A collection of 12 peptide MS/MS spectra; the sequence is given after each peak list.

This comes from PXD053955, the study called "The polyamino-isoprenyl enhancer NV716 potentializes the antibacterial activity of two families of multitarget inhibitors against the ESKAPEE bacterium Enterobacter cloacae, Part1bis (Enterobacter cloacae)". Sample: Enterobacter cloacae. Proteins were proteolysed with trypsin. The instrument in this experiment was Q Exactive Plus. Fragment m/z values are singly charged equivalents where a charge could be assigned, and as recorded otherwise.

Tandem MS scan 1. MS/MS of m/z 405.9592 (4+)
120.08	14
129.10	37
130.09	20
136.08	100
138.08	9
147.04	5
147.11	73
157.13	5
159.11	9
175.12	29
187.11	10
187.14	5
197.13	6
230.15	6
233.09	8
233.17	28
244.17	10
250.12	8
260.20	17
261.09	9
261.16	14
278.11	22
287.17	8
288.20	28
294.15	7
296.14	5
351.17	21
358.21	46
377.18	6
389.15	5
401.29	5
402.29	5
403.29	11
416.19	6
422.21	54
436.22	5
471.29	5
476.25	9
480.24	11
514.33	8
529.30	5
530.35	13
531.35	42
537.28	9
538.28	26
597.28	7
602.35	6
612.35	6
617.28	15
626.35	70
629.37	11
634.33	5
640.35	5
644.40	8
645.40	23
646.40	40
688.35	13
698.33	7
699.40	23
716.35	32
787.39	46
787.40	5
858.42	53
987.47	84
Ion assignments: 129.10: a(2) | 130.09: y(1)-NH3 | 147.11: y(1) | 230.15: y(2)-CH4SO | 287.17: y(3)-CH4SO | 351.17: y(3) | 358.21: y(4)-CH4SO | 422.21: y(4) | 471.29: y(5)-CH4SO | 617.28: b(6) | 688.35: a(7) | 698.33: b(7)-H2O | 699.40: y(7)-CH4SO | 716.35: b(7) | 787.39: b(8) | 858.42: b(9) | 987.47: b(10)
Match: GVHEGHVAAEVIAGM[Oxidation]K 0.99
Precursor mass error: -0.8 ppm | Backbone bonds with an ion: 8 of 15 | Residues whose order the peaks leave open: G1-H6, V11-I12, G14-M15

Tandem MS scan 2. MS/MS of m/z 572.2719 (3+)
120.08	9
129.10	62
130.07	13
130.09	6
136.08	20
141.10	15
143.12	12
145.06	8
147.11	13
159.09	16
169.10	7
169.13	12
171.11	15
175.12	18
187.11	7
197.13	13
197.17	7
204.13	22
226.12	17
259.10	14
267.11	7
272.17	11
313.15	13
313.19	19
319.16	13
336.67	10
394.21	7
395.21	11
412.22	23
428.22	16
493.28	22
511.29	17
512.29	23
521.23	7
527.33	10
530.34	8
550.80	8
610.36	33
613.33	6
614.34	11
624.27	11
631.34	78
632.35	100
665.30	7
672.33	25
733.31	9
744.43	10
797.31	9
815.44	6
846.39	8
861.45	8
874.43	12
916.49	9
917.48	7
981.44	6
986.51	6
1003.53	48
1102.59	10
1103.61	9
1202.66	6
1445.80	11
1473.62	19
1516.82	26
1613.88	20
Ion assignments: 159.09: Imm-W | 175.12: y(1) | 394.21: b(7)-H2O^2 | 521.23: y(3) | 624.27: y(9)^2 | 733.31: y(5)-CH4SO | 797.31: y(5) | 846.39: y(6)-CH4SO | 981.44: y(7) | 1473.62: y(11)
Match: KLPEHEALEM[Oxidation]C[Carbamidomethyl]WR 0.90
Precursor mass error: -1.6 ppm | Backbone bonds with an ion: 6 of 12 | Residues whose order the peaks leave open: K1-L2, P3-E4, H5-E6, A7-L8, E9-M10, C11-W12

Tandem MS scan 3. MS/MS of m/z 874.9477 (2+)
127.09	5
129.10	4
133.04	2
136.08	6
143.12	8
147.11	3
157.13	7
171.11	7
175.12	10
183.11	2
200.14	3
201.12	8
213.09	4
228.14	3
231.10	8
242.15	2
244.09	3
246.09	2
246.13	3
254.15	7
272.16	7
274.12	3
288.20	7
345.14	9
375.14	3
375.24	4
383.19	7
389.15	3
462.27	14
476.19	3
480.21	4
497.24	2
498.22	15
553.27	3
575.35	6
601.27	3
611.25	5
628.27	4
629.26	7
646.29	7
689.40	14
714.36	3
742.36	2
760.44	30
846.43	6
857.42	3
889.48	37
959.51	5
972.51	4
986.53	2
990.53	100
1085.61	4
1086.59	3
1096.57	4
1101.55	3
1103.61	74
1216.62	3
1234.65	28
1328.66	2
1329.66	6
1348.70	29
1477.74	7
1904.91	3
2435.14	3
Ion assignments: 143.12: a(2) | 171.11: b(2) | 175.12: y(1) | 183.11: LS-H2O internal | 200.14: NL-CO internal | 201.12: LS internal | 213.09: TE-H2O internal | 228.14: NL internal | 231.10: TE internal | 244.09: EN internal | 246.09: NM internal | 254.15: b(3)-H2O | 272.16: b(3) | 288.20: y(2) | 345.14: TEN internal | 375.14: ENM internal | 375.24: y(3) | 383.19: b(4)-H2O | 462.27: y(4) | 476.19: TENM internal | 497.24: b(5)-H2O | 498.22: b(5)-NH3 | 575.35: y(5) | 629.26: b(6)-NH3 | 646.29: b(6) | 689.40: y(6) | 760.44: y(7) | 889.48: y(8) | 972.51: y(9)-H2O | 990.53: y(9) | 1085.61: y(10)-H2O | 1086.59: y(10)-NH3 | 1103.61: y(10) | 1234.65: y(11) | 1348.70: y(12) | 1477.74: y(13)
Match: GLTENMLTEANLSSLR 0.99
Precursor mass error: +1.9 ppm | Backbone bonds with an ion: 14 of 15 | Source protein: Aldo/keto reductase (HWQ14_08755, A0A7H8UCX8) | Residues whose order the peaks leave open: G1-L2

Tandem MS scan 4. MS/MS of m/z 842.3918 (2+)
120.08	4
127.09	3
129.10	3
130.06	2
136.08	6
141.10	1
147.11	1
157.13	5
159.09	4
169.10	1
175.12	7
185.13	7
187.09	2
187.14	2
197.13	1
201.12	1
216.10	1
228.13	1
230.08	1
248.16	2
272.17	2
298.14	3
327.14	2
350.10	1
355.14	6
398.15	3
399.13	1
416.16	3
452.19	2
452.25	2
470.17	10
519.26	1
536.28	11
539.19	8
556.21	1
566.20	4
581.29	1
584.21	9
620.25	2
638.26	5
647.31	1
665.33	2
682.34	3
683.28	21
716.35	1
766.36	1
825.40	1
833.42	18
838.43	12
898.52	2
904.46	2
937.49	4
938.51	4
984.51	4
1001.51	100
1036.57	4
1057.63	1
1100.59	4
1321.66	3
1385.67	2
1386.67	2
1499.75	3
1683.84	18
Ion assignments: 136.08: Imm-Y | 141.10: PA-CO internal | 159.09: Imm-W | 169.10: PA internal | 175.12: y(1) | 197.13: VP internal | 230.08: DN internal | 298.14: PAE internal | 327.14: a(3) | 355.14: b(3) | 416.16: WDN internal | 470.17: b(4) | 519.26: y(4)-NH3 | 536.28: y(4) | 556.21: a(5) | 566.20: b(5)-H2O | 584.21: b(5) | 647.31: y(5)-H2O | 665.33: y(5) | 683.28: b(6) | 833.42: y(7) | 904.46: y(8) | 1001.51: y(9) | 1100.59: y(10)
Match: [Gln->pyro-Glu]-QGWDNVPAPAEPTYR 0.99
Precursor mass error: +0.1 ppm | Backbone bonds with an ion: 9 of 14 | Source protein: Chromosomal replication initiator protein DnaA (dnaA, A0A0A6GI83) | Residues whose order the peaks leave open: Q1-W3, P9-A10, P12-Y14

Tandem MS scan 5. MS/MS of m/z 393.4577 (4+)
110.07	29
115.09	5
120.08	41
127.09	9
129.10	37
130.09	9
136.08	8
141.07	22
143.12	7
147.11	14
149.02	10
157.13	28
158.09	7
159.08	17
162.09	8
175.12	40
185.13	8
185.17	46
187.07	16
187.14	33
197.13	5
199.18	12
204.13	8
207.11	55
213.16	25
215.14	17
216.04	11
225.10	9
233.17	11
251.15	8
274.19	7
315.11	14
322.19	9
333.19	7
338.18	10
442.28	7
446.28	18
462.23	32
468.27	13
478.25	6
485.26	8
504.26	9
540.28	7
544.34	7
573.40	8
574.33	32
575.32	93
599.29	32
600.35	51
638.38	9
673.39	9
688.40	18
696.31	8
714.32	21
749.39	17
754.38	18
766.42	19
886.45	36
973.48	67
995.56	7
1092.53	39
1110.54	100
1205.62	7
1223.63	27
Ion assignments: 110.07: Imm-H | 120.08: Imm-F | 158.09: y(1)-NH3 | 175.12: y(1) | 207.11: a(2) | 338.18: LHS internal | 478.25: y(8)-H2O^2 | 886.45: y(7) | 973.48: y(8) | 1092.53: y(9)-H2O | 1110.54: y(9) | 1205.62: y(10)-H2O | 1223.63: y(10)
Match: SFLLHSPQESNRR 0.90
Precursor mass error: +0.3 ppm | Backbone bonds with an ion: 5 of 12 | Residues whose order the peaks leave open: S1-L3, P7-R12

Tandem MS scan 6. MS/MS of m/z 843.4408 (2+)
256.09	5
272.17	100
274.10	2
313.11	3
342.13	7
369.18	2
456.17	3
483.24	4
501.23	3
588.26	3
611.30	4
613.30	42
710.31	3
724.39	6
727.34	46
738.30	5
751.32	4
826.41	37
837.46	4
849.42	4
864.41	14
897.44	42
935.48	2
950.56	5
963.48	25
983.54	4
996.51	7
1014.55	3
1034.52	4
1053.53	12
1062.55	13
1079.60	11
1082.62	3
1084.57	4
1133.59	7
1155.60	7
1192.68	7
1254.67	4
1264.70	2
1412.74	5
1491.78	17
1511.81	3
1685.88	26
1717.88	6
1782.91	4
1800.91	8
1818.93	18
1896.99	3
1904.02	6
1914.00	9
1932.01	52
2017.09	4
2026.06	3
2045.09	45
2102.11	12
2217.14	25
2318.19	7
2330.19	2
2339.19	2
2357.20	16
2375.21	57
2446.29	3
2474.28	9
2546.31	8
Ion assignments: 483.24: y(5) | 611.30: y(6) | 724.39: y(7) | 849.42: b(8) | 950.56: y(9) | 1079.60: y(10) | 1192.68: y(11) | 1685.88: prec
Match: MGAYAIELLLQGHGGR 0.90
Precursor mass error: -2.9 ppm | Backbone bonds with an ion: 7 of 15 | Source protein: ATP-dependent 6-phosphofructokinase (pfkA, A0A7H8UBM8) | Residues whose order the peaks leave open: M1-A5, G12-R16

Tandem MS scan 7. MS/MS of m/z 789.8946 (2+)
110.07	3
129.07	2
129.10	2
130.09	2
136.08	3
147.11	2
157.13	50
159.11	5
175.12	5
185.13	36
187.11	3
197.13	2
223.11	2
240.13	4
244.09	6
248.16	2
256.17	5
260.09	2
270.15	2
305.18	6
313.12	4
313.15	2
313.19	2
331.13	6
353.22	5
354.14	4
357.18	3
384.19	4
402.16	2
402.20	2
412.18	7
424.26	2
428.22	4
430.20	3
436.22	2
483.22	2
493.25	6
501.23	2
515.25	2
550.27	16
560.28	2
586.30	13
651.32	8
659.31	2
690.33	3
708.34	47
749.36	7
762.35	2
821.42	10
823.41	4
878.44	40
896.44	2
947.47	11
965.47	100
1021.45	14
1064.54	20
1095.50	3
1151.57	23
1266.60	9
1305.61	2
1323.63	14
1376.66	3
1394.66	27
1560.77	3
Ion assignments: 129.07: AG internal | 129.10: y(1)-H2O | 130.09: y(1)-NH3 | 147.11: y(1) | 157.13: a(2) | 159.11: SV-CO internal | 185.13: b(2) | 187.11: SV internal | 244.09: AGD internal | 248.16: y(2) | 256.17: b(3) | 260.09: GDS internal | 305.18: y(3) | 313.19: b(4) | 331.13: AGDS internal | 357.18: IAGD internal | 402.20: y(9)-H2O^2 | 428.22: b(5) | 436.22: y(4) | 493.25: y(5) | 515.25: b(6) | 550.27: y(6) | 651.32: y(7) | 690.33: y(8)-H2O | 708.34: y(8) | 821.42: y(9) | 878.44: y(10) | 947.47: y(11)-H2O | 965.47: y(11) | 1064.54: y(12) | 1151.57: y(13) | 1266.60: y(14) | 1305.61: y(15)-H2O | 1323.63: y(15) | 1376.66: y(16)-H2O | 1394.66: y(16)
Match: AIAGDSVSGLGTGGMGTK 0.99
Precursor mass error: +1.7 ppm | Backbone bonds with an ion: 16 of 17 | Source protein: Glutamate 5-kinase (proB, A0AB37VF62) | Residues whose order the peaks leave open: A1-I2

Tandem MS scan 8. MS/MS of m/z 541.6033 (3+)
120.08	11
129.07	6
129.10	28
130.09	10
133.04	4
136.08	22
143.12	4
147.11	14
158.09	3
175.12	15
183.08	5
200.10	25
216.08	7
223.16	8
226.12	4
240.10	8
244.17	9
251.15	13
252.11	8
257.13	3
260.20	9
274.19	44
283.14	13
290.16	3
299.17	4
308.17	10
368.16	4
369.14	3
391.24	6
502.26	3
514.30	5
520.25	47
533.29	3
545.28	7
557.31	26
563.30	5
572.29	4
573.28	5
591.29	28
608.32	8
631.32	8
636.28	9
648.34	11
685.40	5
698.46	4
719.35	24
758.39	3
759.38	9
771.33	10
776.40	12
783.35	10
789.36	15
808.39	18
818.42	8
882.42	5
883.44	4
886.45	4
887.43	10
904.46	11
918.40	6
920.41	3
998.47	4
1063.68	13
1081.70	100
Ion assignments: 129.10: y(1)-H2O | 130.09: y(1)-NH3 | 147.11: y(1) | 223.16: a(2) | 251.15: b(2) | 260.20: y(2) | 290.16: b(3)-H2O | 308.17: b(3) | 391.24: y(3) | 520.25: b(5) | 563.30: a(6) | 573.28: b(6)-H2O | 591.29: b(6) | 631.32: y(5)-NH3 | 648.34: y(5) | 719.35: b(7) | 758.39: y(6)-H2O | 759.38: y(6)-NH3 | 776.40: y(6) | 886.45: y(7)-H2O | 887.43: y(7)-NH3 | 904.46: y(7)
Match: HIGPDAQQQQEMLK 0.99
Precursor mass error: -0.1 ppm | Backbone bonds with an ion: 10 of 13 | Source protein: Glycine dehydrogenase (decarboxylating) (gcvP, A0A2T4XXP2) | Residues whose order the peaks leave open: H1-I2, P4-D5, Q10-E11

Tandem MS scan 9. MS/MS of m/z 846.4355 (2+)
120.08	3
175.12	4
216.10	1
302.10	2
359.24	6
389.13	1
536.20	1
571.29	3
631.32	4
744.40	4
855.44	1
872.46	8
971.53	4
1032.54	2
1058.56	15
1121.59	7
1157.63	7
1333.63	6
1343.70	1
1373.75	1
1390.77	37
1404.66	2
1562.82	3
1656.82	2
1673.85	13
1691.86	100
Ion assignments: 175.12: y(1) | 302.10: b(3) | 359.24: y(3) | 571.29: b(5) | 744.40: y(12)-H2O^2 | 1121.59: y(9) | 1333.63: b(11) | 1373.75: y(11)-NH3 | 1390.77: y(11) | 1404.66: b(12) | 1562.82: y(13) | 1691.86: prec
Match: EGDLRPHWLNDALR 0.90
Precursor mass error: +1.5 ppm | Backbone bonds with an ion: 6 of 13 | Residues whose order the peaks leave open: G2-D3, L4-R5, P6-D11

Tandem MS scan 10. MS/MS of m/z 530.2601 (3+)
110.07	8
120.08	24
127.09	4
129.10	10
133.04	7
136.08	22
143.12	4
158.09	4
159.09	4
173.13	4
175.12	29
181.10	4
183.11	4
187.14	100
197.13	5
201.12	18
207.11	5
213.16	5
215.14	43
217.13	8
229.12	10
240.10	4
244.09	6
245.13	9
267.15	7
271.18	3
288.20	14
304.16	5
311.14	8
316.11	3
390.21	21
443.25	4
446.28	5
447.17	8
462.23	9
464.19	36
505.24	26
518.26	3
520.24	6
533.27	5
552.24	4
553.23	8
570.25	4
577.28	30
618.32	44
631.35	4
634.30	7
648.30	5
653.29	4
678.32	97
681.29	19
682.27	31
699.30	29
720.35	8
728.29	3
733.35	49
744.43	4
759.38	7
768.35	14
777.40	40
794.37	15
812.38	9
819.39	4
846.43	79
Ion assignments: 133.04: Imm-C(cam) | 158.09: y(1)-NH3 | 175.12: y(1) | 304.16: y(2) | 443.25: ELVT internal | 447.17: y(3)-NH3 | 464.19: y(3) | 552.24: b(5)-H2O | 553.23: b(5)-NH3 | 570.25: b(5) | 577.28: y(4) | 678.32: y(5) | 681.29: b(6)-H2O | 682.27: b(6)-NH3 | 699.30: b(6) | 759.38: y(6)-H2O | 777.40: y(6) | 794.37: b(7)-H2O | 812.38: b(7)
Match: QPTENELVTLC[Carbamidomethyl]ER 0.99
Precursor mass error: +1.4 ppm | Backbone bonds with an ion: 8 of 12 | Source protein: Hydroxyacid dehydrogenase (HWQ14_06310, A0A7H8UBS4) | Residues whose order the peaks leave open: Q1-N5

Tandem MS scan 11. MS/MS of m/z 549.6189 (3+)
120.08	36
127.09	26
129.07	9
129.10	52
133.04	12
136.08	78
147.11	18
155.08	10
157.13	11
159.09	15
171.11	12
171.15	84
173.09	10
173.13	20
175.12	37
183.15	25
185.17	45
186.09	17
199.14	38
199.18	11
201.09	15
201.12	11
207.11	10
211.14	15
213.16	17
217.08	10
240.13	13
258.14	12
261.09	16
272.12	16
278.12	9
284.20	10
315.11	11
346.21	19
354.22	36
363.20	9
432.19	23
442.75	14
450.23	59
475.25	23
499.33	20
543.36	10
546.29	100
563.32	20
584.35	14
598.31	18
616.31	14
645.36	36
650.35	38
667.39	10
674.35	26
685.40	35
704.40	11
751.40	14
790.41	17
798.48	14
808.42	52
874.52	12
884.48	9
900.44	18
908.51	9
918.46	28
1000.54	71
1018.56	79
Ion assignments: 129.10: y(1)-H2O | 133.04: Imm-C(cam) | 147.11: y(1) | 185.17: a(2) | 213.16: b(2) | 258.14: y(2)-NH3 | 272.12: AEA internal | 346.21: y(3) | 475.25: y(4) | 546.29: y(5) | 598.31: b(6)-H2O | 616.31: b(6) | 645.36: y(6) | 900.44: y(9)-H2O | 918.46: y(9)
Match: VLC[Carbamidomethyl]ATALGDTVAEAQK 0.99
Precursor mass error: +0.2 ppm | Backbone bonds with an ion: 8 of 15 | Source protein: Phosphoribosylamine--glycine ligase (purD, A0A7H8UAF3) | Residues whose order the peaks leave open: V1-L2, C3-A6, G8-T10, A14-Q15

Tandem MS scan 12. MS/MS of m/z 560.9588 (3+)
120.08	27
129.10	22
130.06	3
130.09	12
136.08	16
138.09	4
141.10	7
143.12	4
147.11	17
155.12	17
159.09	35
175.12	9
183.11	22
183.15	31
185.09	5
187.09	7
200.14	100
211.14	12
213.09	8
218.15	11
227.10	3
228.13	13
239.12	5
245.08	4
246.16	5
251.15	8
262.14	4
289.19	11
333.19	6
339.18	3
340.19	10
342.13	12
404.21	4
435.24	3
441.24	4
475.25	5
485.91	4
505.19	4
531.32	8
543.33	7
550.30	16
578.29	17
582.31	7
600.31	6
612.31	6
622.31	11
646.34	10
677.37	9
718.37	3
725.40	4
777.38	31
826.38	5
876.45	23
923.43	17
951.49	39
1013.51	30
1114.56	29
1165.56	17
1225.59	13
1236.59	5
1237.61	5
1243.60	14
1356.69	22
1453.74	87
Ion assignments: 129.10: y(1)-H2O | 130.09: y(1)-NH3 | 147.11: y(1) | 183.15: LP-CO internal | 200.14: a(2) | 211.14: LP internal | 218.15: y(2) | 228.13: b(2) | 239.12: TH internal | 289.19: y(3) | 340.19: PIE internal | 441.24: PIET internal | 531.32: y(5) | 578.29: PIETH internal | 622.31: y(11)^2 | 646.34: y(6) | 677.37: PIETHV internal | 718.37: y(13)-H2O^2 | 777.38: y(7) | 876.45: y(8) | 1013.51: y(9) | 1114.56: y(10) | 1225.59: y(11)-H2O | 1243.60: y(11) | 1356.69: y(12) | 1453.74: y(13)
Match: NLPIETHVMDLEAAK 0.99
Precursor mass error: -0.4 ppm | Backbone bonds with an ion: 12 of 14 | Source protein: Alanine--tRNA ligase (alaS, A0A7H8UDQ4) | Residues whose order the peaks leave open: N1-L2, L11-E12